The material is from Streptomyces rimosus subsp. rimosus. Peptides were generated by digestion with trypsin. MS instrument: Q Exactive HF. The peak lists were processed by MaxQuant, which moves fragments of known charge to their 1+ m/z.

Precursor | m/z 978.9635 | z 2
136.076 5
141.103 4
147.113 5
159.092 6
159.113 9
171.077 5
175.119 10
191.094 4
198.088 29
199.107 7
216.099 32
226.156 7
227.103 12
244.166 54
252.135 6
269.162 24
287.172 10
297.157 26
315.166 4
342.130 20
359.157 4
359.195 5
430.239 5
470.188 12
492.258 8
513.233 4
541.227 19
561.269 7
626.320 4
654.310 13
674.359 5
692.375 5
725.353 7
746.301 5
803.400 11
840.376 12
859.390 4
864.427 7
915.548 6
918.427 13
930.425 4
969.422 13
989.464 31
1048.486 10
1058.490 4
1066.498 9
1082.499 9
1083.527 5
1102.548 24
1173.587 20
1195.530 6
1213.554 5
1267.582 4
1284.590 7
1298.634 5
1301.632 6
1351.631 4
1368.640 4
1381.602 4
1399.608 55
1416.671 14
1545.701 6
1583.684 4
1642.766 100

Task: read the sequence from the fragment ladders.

Precursor at m/z 978.9635 and 2+, hence neutral mass 1955.912 Da.

The y ions, taken from the C-terminus, build up from water plus a proton (19.018):
y1 147.113: +128.095 = K
y2 244.166: +97.053 = P
y3 359.195: +115.029 = D
y5 561.269: +202.074 = tentatively A + M, or D + S, order unknown
y6 674.359: +113.090 = L/I
y7 803.400: +129.041 = E
y8 918.427: +115.027 = D
y9 989.464: +71.037 = A
y10 1102.548: +113.084 = L/I
y11 1173.587: +71.039 = A
y13 1416.671: +243.084 = tentatively D + Q, or E + N, or G + W, order unknown
y14 1545.701: +129.030 = E
y15 1642.766: +97.065 = P
Beyond the last y ion, up to the whole peptide (MH+): 314.15 = tentatively Q + W, order unknown

b series (read from the N-terminus; start 1.007, a proton):
b 216.099: +215.092 = tentatively N + T, or Q + S, order unknown
b 315.166: +99.067 = V

These steps get as far as (215.092 Da)VPE(243.084 Da)ALADEL(202.074 Da)DPK, leaving the gaps open. I and L are not distinguished.

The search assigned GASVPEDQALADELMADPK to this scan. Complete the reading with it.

215.092 = GAS (calculated 215.091)
243.084 = DQ (calculated 243.086)
202.074 = MA (calculated 202.078)
The whole peptide comes to 1955.915 Da, against 1955.912 measured.

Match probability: 99%
Fragment ions: y1 (147.113), b3-H2O (198.088), int. PE-CO (199.107), b3 (216.099), y2-H2O (226.156), int. PE (227.103), y2 (244.166), a4 (287.172), b4-H2O (297.157), b4 (315.166), int. PED (342.130), y3 (359.195), int. PEDQ (470.188), int. PEDQA (541.227), y5 (561.269), int. PEDQAL (654.310), y6 (674.359), y7 (803.400), y8 (918.427), y9 (989.464), y10 (1102.548), y11 (1173.587), y13 (1416.671), y14 (1545.701), y15 (1642.766)